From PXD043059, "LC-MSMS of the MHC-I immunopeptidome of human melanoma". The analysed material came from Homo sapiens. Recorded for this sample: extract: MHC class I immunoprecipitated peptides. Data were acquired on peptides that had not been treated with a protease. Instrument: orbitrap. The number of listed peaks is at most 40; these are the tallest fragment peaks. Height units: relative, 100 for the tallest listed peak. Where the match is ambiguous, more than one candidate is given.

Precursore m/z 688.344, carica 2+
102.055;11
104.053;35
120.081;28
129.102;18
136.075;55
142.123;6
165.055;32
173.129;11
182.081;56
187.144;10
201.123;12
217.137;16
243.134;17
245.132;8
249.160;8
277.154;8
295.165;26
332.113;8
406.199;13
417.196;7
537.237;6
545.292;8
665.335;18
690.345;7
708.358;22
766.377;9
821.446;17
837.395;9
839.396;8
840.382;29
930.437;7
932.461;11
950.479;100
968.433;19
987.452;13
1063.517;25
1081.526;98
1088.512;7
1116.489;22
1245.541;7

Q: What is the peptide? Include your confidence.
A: {"LSDTKYLEMIY": "99%"}

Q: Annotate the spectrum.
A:
* 182.081 = y1
* 295.165 = y2
* 201.123 = b2
* 417.196 = b4
* 545.292 = b5
* 708.358 = b6
* 821.446 = b7
* 950.479 = b8
* 1081.526 = b9
* 277.154 = y2-H2O
* 537.237 = y4-H2O
* 690.345 = b6-H2O
* 932.461 = b8-H2O
* 1063.517 = b9-H2O
* 173.129 = a2
* 217.137 = MI-CO internal
* 243.134 = LE internal
* 245.132 = MI internal
* 406.199 = YLE internal
* 102.055 = imm. E
* 104.053 = imm. M
* 136.075 = imm. Y

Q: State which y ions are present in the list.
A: y1 and y2.

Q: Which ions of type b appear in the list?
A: b2, b4, b5, b6, b7, b8 and b9.

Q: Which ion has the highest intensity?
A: m/z 950.479 represents b8, namely the first 8 residues (LSDTKYLE), charge 1+.

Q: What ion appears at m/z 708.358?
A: The peak at m/z 708.358 belongs to b6, i.e. the first 6 residues (LSDTKY), charge 1+.